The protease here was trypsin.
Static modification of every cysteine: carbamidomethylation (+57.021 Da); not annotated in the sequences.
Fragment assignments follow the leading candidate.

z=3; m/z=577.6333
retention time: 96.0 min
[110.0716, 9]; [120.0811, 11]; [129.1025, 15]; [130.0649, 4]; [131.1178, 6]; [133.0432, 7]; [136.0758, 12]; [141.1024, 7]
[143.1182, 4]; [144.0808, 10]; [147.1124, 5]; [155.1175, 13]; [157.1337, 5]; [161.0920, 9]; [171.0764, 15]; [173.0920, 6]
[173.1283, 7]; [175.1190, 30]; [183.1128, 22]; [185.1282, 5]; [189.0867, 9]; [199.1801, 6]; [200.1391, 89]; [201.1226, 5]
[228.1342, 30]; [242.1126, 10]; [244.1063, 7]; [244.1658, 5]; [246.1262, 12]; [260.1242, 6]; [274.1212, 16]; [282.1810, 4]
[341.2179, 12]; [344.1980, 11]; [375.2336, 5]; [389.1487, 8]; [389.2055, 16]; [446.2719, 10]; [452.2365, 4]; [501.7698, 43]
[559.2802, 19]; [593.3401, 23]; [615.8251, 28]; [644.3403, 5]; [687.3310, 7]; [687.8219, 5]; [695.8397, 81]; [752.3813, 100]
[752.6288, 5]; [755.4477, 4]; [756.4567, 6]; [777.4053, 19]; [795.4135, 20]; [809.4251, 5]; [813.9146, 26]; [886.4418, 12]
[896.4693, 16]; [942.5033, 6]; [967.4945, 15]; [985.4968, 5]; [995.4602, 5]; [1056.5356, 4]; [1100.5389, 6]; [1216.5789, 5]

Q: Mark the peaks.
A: 133.0432 imm(C(cam)), 175.1190 y1, 200.1391 a2, 228.1342 b2, 246.1262 LC-CO internal, 274.1212 LC internal, 341.2179 b3, 344.1980 y5^2+, 389.1487 CLD internal, 452.2365 y7^2+, 501.7698 y8^2+, 559.2802 y9^2+, 615.8251 y10^2+, 687.3310 y11-NH3^2+, 695.8397 y11^2+, 752.3813 y12^2+, 886.4418 y7-NH3, 985.4968 y8-NH3, 1100.5389 y9-NH3

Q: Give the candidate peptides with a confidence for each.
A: NLLCLDVSENRLER (firm)

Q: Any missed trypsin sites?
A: The enzyme failed to cut after R11, giving a count of 1.

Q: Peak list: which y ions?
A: y1, y5, y7, y8, y9, y10, y11 and y12.